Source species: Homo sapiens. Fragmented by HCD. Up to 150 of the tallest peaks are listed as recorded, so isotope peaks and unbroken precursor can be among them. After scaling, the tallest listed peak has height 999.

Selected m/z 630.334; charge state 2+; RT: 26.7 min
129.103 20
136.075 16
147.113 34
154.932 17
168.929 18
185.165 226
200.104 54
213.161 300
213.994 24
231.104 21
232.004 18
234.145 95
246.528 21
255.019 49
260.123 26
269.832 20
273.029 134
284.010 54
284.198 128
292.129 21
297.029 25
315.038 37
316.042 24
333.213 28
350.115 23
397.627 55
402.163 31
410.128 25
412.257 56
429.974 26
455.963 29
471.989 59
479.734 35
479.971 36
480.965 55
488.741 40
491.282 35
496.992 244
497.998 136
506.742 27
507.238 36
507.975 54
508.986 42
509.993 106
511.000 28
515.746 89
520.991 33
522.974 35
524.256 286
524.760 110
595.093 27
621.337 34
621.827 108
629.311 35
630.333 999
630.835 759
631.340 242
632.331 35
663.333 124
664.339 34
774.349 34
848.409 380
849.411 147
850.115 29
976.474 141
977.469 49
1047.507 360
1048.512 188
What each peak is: 129.103 (y_1-H2O); 147.113 (y_1); 185.165 (a_2); 200.104 (internal AQ); 213.161 (b_2); 234.145 (y_2); 284.198 (b_3); 333.213 (y_3); 412.257 (b_4); 479.734 (y_10-H2O^2); 488.741 (y_10^2); 491.282 (y_5); 515.746 (y_11-NH3^2); 524.256 (y_11^2); 524.760 (y_11^2 iso1); 621.337 (p-H2O^2); 621.827 (p-NH3^2); 630.333 (p^2); 630.835 (p^2 iso1); 631.340 (p^2 iso2); 663.333 (y_7); 664.339 (y_7 iso1); 848.409 (y_9); 849.411 (y_9 iso1); 976.474 (y_10); 977.469 (y_10 iso1); 1047.507 (y_11); 1048.512 (y_11 iso1)
Proposed peptide: VLAQGQGDGTVSK
Estimated confidence: 0.99
Not ruled out: none
Modified residues: none | Chemical formula: C52H90N16O20 | Calculated mass: 1258.6517 Da | Neutral mass: 1258.653 Da | Residues whose order the peaks leave open: V1-L2, G5-Q6, G7-D8, G9-T10